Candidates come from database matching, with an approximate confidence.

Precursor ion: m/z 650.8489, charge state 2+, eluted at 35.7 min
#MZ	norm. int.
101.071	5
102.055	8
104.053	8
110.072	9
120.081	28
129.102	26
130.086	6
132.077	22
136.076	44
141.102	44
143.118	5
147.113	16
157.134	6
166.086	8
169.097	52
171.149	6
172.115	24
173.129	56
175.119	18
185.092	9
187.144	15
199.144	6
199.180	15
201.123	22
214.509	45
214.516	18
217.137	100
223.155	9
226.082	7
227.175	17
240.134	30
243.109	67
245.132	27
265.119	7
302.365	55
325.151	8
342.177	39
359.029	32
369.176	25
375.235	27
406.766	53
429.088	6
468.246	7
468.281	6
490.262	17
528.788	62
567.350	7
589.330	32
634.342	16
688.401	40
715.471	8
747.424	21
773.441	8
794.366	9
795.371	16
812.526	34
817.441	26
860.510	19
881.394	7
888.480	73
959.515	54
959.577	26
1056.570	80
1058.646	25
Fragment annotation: 175.119: y1, 375.235: y3, 490.262: y4, 589.330: y5, 688.401: y6, 817.441: y7, 888.480: y8, 959.515: y9, 1056.570: y10, 528.788: y10++, 245.132: b2, 217.137: a2, 240.134: int. PAA, 369.176: int. PAAE, 468.246: int. PAAEV, 102.055: E immonium, 104.053: M immonium
Suggested sequence: MIPAAEVVDLSR, 99%
Error: -1.9 ppm

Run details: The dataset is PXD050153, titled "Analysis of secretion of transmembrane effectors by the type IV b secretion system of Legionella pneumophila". In terms of species, the sample is from Legionella pneumophila. The proteins underwent trypsin digestion. Precursors were fragmented using HCD; instrument: Q Exactive.